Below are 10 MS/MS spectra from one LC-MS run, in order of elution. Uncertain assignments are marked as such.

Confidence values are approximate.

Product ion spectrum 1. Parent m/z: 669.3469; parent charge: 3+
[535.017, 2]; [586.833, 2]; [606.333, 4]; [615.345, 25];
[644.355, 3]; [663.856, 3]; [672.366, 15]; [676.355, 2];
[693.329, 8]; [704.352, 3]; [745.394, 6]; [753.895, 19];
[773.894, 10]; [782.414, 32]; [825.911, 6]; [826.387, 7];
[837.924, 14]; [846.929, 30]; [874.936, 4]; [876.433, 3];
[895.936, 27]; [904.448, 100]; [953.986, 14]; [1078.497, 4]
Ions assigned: none made
Assignment: no reliable match

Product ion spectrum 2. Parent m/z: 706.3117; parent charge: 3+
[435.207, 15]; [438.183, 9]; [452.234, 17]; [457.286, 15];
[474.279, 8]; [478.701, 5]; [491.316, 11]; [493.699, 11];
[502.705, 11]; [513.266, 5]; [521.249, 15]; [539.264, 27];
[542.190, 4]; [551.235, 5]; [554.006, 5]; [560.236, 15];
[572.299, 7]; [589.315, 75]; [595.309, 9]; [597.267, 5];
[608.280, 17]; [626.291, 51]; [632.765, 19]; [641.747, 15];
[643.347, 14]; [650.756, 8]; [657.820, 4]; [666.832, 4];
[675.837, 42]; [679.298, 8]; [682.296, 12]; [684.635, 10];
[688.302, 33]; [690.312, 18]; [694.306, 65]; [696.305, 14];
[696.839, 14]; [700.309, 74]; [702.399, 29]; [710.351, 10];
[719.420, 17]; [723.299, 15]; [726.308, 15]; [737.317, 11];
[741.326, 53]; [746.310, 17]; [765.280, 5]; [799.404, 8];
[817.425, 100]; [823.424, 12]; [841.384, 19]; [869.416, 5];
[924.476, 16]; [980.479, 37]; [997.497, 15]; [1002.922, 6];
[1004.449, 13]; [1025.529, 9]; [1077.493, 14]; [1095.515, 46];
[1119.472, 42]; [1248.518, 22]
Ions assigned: 435.207 y7++; 452.234 y3; 474.279 b4; 521.249 y4-H2O; 539.264 y4; 551.235 b9-H2O++; 560.236 b9++; 589.315 b5; 608.280 y5-H2O; 626.291 y5; 641.747 y10-H2O++; 650.756 y10++; 700.309 prec-H2O+++; 702.399 b6; 723.299 y6-H2O; 737.317 b12-H2O++; 741.326 y6; 746.310 b12++; 799.404 b7-H2O; 817.425 b7; 869.416 y7; 980.479 b8; 1119.472 b9; 1248.518 b10
Assignment: RIGFDLDYDEKDSSYNR and an aluminium ion in place of three protons (+23.958 Da), position not fixed by the fragments
Confidence: 90%
Other contenders: none

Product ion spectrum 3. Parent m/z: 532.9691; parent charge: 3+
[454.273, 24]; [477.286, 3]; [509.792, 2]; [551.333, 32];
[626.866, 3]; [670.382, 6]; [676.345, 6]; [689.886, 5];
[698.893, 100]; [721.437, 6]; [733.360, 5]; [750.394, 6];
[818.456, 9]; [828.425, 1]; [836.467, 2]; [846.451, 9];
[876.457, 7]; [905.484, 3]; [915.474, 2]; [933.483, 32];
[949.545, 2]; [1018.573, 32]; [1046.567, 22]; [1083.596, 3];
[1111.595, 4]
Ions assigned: 454.273 y4; 551.333 y5; 626.866 y11++; 670.382 y12++; 689.886 y13-H2O++; 698.893 y13++; 721.437 y7; 818.456 y8-H2O; 836.467 y8; 876.457 b8; 905.484 a9; 915.474 b9-H2O; 933.483 b9; 949.545 y9; 1018.573 a10; 1046.567 b10
Assignment: SIGSFRLDGIPPAPR[Methyl]
Confidence: 45%
Other contenders: SLGSFRLDGIPPAPR[Methyl] - 45%

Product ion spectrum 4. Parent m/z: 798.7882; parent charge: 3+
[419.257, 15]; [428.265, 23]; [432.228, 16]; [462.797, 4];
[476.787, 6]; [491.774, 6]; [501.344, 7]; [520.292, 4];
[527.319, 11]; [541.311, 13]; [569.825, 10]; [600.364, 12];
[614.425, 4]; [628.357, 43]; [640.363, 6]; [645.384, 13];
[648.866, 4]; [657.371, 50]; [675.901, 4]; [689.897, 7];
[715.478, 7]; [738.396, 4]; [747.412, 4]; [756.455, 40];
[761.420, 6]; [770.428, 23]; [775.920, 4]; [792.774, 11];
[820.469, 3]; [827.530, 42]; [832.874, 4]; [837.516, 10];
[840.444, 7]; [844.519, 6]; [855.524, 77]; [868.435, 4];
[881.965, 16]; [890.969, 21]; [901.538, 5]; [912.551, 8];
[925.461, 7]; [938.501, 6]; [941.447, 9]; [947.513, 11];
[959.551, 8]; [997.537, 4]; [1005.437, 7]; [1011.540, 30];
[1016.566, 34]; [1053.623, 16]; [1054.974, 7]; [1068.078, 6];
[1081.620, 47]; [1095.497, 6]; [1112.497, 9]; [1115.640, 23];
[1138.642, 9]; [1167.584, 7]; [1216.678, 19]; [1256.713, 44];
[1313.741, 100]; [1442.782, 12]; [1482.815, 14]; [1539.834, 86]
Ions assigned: 419.257 b7-H2O++; 428.265 b7++; 476.787 b8++; 501.344 y4; 541.311 b9++; 600.364 a5; 614.425 y5; 628.357 b5; 640.363 b11++; 657.371 y11++; 689.897 b12++; 715.478 y6; 747.412 b13++; 756.455 b6; 761.420 y13-H2O++; 770.428 y13++; 827.530 a7; 837.516 b7-H2O; 840.444 b14++; 855.524 b7; 881.965 b15-H2O++; 890.969 b15++; 901.538 y7; 938.501 b16-H2O++; 947.513 b16++; 1011.540 b17++; 1016.566 y8; 1053.623 a9; 1068.078 b18++; 1081.620 b9; 1115.640 y9; 1216.678 y10; 1313.741 y11; 1442.782 y12; 1539.834 y13
Assignment: RFQPVKVPEPTVDE[Carbamidomethyl]TIQILK
Confidence: 50%
Other contenders: RFQPVKVPEPTVD[Carbamidomethyl]ETIQILK - 25%

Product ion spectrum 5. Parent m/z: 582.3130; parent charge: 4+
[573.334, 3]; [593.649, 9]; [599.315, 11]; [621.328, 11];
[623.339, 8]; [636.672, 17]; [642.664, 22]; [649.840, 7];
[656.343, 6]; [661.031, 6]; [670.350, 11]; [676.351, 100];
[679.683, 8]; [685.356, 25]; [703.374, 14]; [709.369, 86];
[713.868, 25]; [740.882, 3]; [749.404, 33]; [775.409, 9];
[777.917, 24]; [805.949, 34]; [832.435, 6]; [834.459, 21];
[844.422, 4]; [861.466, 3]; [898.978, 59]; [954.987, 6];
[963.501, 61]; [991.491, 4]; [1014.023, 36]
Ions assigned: 621.328 y9++; 642.664 y14+++; 676.351 y15+++; 685.356 y10++; 709.369 y16+++; 775.409 y6; 777.917 y11++; 834.459 y12++; 898.978 y13++; 954.987 y14-NH3++; 963.501 y14++; 1014.023 y15++
Assignment: SLVTEELK[Carbamidomethyl]QYFRPEFLNR
Confidence: 40%
Other contenders: SLVTEE[Carbamidomethyl]LKQYFRPEFLNR - 20%; SLVTEELKQYFRPE[Carbamidomethyl]FLNR - 10%

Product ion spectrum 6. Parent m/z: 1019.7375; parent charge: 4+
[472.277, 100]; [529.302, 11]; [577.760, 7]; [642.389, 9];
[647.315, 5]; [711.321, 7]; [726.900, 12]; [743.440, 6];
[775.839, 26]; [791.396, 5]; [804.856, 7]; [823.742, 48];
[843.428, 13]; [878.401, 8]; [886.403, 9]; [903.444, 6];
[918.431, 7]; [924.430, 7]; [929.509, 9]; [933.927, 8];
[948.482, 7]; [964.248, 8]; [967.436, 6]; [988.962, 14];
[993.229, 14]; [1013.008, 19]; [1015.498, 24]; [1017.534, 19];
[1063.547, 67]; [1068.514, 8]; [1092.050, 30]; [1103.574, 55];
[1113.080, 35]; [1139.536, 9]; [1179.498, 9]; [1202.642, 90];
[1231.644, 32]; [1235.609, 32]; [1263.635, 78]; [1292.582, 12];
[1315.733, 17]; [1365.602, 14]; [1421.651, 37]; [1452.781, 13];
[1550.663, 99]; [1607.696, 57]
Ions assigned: 472.277 y4; 642.389 y6; 711.321 b13++; 726.900 y13++; 743.440 y7; 775.839 b14++; 791.396 y21+++; 823.742 y22+++; 918.431 b8; 929.509 y8; 948.482 y17++; 1013.008 y18++; 1063.547 y19++; 1103.574 y10; 1113.080 y20++; 1202.642 y11; 1263.635 y23++; 1292.582 b12; 1315.733 y12; 1452.781 y13; 1550.663 b14; 1607.696 b15
Assignment: GKEMSK[Carbamidomethyl]AESETGEEGPM[Oxidation]VTESDIQHIVSSWTGIPVEK
Confidence: 20%
Other contenders: GK[Carbamidomethyl]EMSKAESETGEEGPM[Oxidation]VTESDIQHIVSSWTGIPVEK - 20%; [Carbamidomethyl]-GKEMSKAESETGEEGPM[Oxidation]VTESDIQHIVSSWTGIPVEK - 10%; GKE[Carbamidomethyl]MSKAESETGEEGPM[Oxidation]VTESDIQHIVSSWTGIPVEK - 5%

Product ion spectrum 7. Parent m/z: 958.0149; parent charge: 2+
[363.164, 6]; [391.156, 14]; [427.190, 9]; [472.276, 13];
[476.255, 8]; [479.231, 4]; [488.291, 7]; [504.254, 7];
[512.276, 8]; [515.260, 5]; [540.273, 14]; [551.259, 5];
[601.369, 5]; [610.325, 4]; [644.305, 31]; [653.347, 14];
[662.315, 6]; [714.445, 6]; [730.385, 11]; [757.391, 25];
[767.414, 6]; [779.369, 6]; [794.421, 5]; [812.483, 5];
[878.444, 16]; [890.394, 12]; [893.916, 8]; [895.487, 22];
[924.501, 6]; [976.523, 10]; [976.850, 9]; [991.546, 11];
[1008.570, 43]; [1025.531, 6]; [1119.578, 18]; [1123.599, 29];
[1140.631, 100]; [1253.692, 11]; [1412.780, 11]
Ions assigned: 363.164 a4; 391.156 b4; 476.255 a5; 488.291 y4; 504.254 b5; 601.369 y5; 644.305 b7-H2O; 653.347 int. PVDDLI; 662.315 b7; 714.445 y6; 757.391 b8-H2O; 1123.599 y10-NH3; 1140.631 y10; 1253.692 y11
Assignment: FGGELGTIPVDDLINKIN
Confidence: 90%
Other contenders: none
PTMs: none; Elemental formula: C86H139N21O28; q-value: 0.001; Organism: Arabidopsis thaliana

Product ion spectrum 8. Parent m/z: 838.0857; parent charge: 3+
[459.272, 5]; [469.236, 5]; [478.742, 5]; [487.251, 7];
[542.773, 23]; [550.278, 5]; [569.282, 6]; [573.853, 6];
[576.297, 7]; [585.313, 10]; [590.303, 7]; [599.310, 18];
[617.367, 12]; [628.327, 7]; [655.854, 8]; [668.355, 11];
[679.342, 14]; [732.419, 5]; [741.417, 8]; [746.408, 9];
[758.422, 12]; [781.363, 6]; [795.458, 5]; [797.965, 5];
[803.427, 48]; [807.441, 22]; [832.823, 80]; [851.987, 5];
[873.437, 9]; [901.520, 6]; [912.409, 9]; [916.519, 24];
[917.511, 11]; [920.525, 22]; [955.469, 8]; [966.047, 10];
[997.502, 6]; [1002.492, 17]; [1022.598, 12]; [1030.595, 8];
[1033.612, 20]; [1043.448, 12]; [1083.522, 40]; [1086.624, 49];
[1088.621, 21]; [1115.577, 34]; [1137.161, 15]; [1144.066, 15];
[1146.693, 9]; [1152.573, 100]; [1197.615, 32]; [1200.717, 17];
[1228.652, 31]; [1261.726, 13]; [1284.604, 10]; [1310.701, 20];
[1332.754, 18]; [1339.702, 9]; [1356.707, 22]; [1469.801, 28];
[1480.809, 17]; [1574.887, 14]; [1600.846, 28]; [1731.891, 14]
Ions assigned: 758.422 y7; 781.363 b7; 873.437 y8; 912.409 b8; 1002.492 y9; 1043.448 b9; 1115.577 y10; 1144.066 y20-NH3++; 1152.573 y20++; 1228.652 y11; 1284.604 b11; 1339.702 y12-NH3; 1356.707 y12; 1469.801 y13; 1600.846 y14; 1731.891 y15
Assignment: AHPDVFNMMLQILEDGRLTD[Dehydrated]SK
Confidence: 25%
Other contenders: AHPDVFNMMLQILEDGRLT[Dehydrated]DSK - 10%

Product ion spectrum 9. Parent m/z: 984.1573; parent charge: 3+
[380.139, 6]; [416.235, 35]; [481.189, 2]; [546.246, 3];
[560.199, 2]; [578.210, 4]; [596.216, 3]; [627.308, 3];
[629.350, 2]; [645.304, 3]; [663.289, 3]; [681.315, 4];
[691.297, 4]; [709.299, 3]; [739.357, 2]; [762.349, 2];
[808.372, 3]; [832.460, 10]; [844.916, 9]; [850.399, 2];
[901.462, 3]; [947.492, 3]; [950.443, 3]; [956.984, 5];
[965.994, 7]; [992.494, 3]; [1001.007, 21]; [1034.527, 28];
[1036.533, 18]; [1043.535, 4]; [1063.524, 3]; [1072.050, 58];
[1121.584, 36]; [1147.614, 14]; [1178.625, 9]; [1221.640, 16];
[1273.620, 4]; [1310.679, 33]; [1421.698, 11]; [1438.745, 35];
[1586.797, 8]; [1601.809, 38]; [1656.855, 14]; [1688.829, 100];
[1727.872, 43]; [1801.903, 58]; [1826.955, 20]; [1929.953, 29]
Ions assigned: 380.139 b3; 578.210 b5-H2O; 596.216 b5; 691.297 b6-H2O; 709.299 b6; 808.372 b7; 832.460 y6; 844.916 y13++; 901.462 y14++; 947.492 y7; 950.443 b9; 956.984 y15-NH3++; 992.494 y16-NH3++; 1001.007 y16++; 1034.527 y8; 1036.533 y17++; 1063.524 y18-NH3++; 1072.050 y18++; 1121.584 y19++; 1147.614 y9; 1221.640 y21++; 1310.679 y10; 1421.698 y11-NH3; 1438.745 y11; 1601.809 y12; 1688.829 y13; 1801.903 y14; 1929.953 y15
Assignment: YTDESLVAAAQLSYQYISDRFLPD[Carbamidomethyl]K
Confidence: 45%
Other contenders: YTDESLVAAAQLSYQYISDRFLPDK[Carbamidomethyl] - 15%; YTDESLVAAAQLSYQYISD[Carbamidomethyl]RFLPDK - 5%

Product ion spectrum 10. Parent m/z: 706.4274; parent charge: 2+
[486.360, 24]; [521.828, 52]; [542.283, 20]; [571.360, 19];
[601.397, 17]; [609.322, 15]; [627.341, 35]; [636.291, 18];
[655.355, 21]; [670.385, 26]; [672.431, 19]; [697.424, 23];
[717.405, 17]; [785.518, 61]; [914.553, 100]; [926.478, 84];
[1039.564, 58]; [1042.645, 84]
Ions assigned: 486.360 y4; 521.828 y9++; 571.360 y10++; 601.397 y5; 609.322 b5-H2O; 627.341 b5; 672.431 y6; 697.424 prec-H2O++; 785.518 y7; 914.553 y8; 926.478 b8; 1039.564 b9; 1042.645 y9
Assignment: [Formyl]-LEVKEIADILLK
Confidence: 90%
Other contenders: none
PTMs: formylation on the N-terminus; Elemental formula: C65H114N14O20; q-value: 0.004

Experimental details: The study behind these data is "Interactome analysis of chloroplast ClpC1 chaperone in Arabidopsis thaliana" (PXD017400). In terms of species, the sample is from Arabidopsis thaliana. Sample details: material: rosette leaf, StrepTactin affinity eluate. The proteins had been digested by trypsin. Acquired on Q Exactive.